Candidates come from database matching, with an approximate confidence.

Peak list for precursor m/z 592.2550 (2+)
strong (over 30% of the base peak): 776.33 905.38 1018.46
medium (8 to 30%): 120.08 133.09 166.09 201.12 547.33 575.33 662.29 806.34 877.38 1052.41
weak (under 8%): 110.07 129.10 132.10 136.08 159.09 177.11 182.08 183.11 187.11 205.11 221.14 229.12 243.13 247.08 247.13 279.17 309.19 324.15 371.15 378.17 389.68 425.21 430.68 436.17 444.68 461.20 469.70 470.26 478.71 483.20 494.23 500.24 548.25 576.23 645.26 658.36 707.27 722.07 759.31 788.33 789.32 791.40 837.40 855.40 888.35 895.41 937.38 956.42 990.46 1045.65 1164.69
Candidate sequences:
- WHHDMVMDL (99%)
Modified residues: none; Formula: C52H74N14O14S2; Theoretical neutral mass: 1182.4950 Da; Intensity explained: 17%; Bonds covered: 7 of 8; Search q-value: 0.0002; Taxon: Homo sapiens; Residues whose order the peaks leave open: W1-H2
What each peak is: imm(H) at 110.07, y1 at 132.10, imm(W) at 159.09, y2-H2O at 229.12, y2 at 247.13, b2 at 324.15, y3 at 378.17, b3 at 461.20, b4 at 576.23, b5 at 707.27, b6-H2O at 788.33, b6 at 806.34, b7 at 937.38, b8 at 1052.41

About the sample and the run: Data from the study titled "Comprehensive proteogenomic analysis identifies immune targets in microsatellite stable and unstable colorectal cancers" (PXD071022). Sampled organism(s): Homo sapiens. Conditions of this sample: material: primary tumor tissue (colon); clinical group: colorectal adenocarcinoma; extract: HLA class I peptides (W6/32 immunoprecipitation). No digest: the peptides were measured without adding a protease. Data acquired on Orbitrap Ascend.